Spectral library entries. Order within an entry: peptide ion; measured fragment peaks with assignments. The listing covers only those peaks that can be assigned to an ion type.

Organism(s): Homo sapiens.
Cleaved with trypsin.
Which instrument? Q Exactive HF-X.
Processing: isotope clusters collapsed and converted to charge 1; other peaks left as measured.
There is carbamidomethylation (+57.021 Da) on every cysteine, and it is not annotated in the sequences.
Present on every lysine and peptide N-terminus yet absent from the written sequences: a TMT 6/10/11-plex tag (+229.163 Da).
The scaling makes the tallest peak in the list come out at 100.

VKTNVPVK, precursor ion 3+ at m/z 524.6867
-----
* 230.171;50 intact tag
* 301.245;7 a1
* 329.240;9 b1
* 376.277;37 y1
* 475.345;16 y2
* 572.399;77 y3
* 658.503;4 a2
* 671.467;5 y4
* 686.498;8 b2
* 759.551;6 a3
* 785.510;4 y5
* 787.546;9 b3
* 873.594;31 a4
* 886.559;5 y6
* 901.589;100 b4
* 972.663;57 a5
* 1000.658;29 b5
* 1243.817;12 y7
-----
P(correct): 99%

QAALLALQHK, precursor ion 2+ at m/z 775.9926
-----
* 101.071;5 Imm-Q
* 110.072;15 Imm-H
* 230.171;100 intact tag
* 330.235;11 a1
* 358.230;27 b1
* 376.277;33 y1
* 401.272;4 a2
* 429.267;18 b2
* 472.310;4 a3
* 500.304;29 b3
* 513.336;32 y2
* 585.394;4 a4
* 613.389;32 b4
* 624.368;4 y3-NH3
* 641.395;11 y3
* 726.473;24 b5
* 754.479;11 y4
* 797.511;28 b6
* 825.517;16 y5
* 910.595;11 b7
* 938.601;8 y6
* 1038.652;9 b8
* 1051.682;4 y7
* 1122.723;6 y8
* 1193.761;8 y9
* 1550.983;65 p
-----
P(correct): 99%

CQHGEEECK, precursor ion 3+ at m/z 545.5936
-----
* 110.071;100 Imm-H
* 187.071;9 internal GE
* 230.171;62 intact tag
* 356.673;11 b4^2
* 376.277;24 y1
* 390.202;25 b1
* 421.196;29 b5^2
* 518.259;64 b2
* 536.306;28 y2
* 627.326;91 a3
* 655.320;54 b3
* 665.349;23 y3
* 794.393;10 y4
-----
P(correct): 99%

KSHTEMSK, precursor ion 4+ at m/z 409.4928
-----
* 102.055;12 Imm-E
* 104.053;8 Imm-M
* 110.072;18 Imm-H
* 203.103;4 internal TE-CO
* 230.171;32 intact tag
* 231.098;3 internal TE
* 337.735;16 b2^2
* 376.277;31 y1
* 463.309;53 y2
* 559.435;4 a1
* 587.430;5 b1
* 594.350;24 y3
* 646.467;10 a2
* 705.382;4 y4-H2O
* 723.393;5 y4
* 783.526;100 a3
* 811.521;63 b3
* 884.574;17 a4
* 894.558;43 b4-H2O
* 912.569;18 b4
* 1013.618;10 a5
* 1023.601;11 b5-H2O
* 1041.613;19 b5
-----
P(correct): 99%